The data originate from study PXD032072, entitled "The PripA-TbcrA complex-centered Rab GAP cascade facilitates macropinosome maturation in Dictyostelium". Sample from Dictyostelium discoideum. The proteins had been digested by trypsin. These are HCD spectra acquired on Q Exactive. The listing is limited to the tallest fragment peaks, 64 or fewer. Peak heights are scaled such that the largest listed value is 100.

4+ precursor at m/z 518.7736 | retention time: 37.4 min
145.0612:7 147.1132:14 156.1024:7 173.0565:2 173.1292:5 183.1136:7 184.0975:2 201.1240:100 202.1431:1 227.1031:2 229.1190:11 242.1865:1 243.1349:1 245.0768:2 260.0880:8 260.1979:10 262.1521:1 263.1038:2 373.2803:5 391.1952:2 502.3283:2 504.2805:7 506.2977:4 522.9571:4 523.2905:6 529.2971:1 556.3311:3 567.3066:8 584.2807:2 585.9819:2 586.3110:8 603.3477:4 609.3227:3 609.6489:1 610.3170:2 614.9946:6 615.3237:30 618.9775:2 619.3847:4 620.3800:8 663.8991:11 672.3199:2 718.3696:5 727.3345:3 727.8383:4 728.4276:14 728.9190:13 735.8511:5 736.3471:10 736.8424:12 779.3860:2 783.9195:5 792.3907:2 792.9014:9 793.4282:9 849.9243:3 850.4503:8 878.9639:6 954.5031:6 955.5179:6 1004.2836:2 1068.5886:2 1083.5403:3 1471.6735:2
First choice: DLSGN(+0.98)EESKRPENLEILK, probability 65%; or anything else, probability 35%
Precursor neutral mass: 2071.065 Da
Identified fragments: 147.1132 (y1), 260.1979 (y2), 373.2803 (y3), 502.3283 (y4), 556.3311 (y9(2+)), 620.3800 (y10(2+)), 663.8991 (y11(2+)), 728.4276 (y12(2+)), 850.4503 (y14(2+)), 567.3066 (y14(3+)), 878.9639 (y15(2+)), 586.3110 (y15(3+)), 615.3237 (y16(3+)), 229.1190 (b2), 672.3199 (b12(2+)), 242.1865 (y2-18), 783.9195 (y13-18(2+)), 201.1240 (a2), 145.0612 (int SG), 173.0565 (int GN(+0.98)), 227.1031 (int PE), 243.1349 (int LE), 245.0768 (int N(+0.98)E), 260.0880 (int SGN(+0.98))